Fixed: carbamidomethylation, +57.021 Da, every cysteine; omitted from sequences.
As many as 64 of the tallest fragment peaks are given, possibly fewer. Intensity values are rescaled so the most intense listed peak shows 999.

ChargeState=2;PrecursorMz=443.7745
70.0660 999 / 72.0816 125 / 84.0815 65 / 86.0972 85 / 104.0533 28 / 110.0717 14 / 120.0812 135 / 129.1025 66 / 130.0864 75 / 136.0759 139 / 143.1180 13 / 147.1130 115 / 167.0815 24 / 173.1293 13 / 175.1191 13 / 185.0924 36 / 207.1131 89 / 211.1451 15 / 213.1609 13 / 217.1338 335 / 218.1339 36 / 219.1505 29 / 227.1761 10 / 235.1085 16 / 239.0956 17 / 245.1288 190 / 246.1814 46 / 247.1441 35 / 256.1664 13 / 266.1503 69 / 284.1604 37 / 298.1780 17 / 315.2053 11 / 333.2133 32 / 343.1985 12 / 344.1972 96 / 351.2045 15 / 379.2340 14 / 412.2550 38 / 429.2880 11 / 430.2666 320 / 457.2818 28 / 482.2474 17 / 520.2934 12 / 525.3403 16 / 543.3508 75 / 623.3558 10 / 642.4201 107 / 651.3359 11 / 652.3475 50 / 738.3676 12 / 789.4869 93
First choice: PFVLPSVK
How sure: very high
Mods: none | Cleavages seen: 7 of 7 | Neutral mass: 885.534 Da | Residues the ladder does not order: none
Assignments: {"70.07": "immonium P", "72.08": "immonium V", "84.08": "immonium K-NH3", "86.10": "immonium L/I", "120.08": "immonium F", "129.10": "y1-H2O", "130.09": "y1-NH3", "147.11": "y1", "167.08": "internal PS-H2O", "185.09": "internal PS", "211.15": "internal LP", "213.16": "internal VL", "217.13": "a2", "219.15": "internal FV-CO", "245.13": "b2", "246.18": "y2", "247.14": "internal FV", "266.15": "internal PSV-H2O", "284.16": "internal PSV", "298.18": "internal LPS", "315.21": "y3-H2O", "333.21": "y3", "344.20": "b3", "412.26": "y4-H2O", "429.29": "a4", "430.27": "y4", "457.28": "b4", "525.34": "y5-H2O", "543.35": "y5", "623.36": "b6-H2O", "642.42": "y6", "789.49": "y7"}

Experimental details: Proteins were proteolysed with trypsin. How were the ions fragmented? By HCD.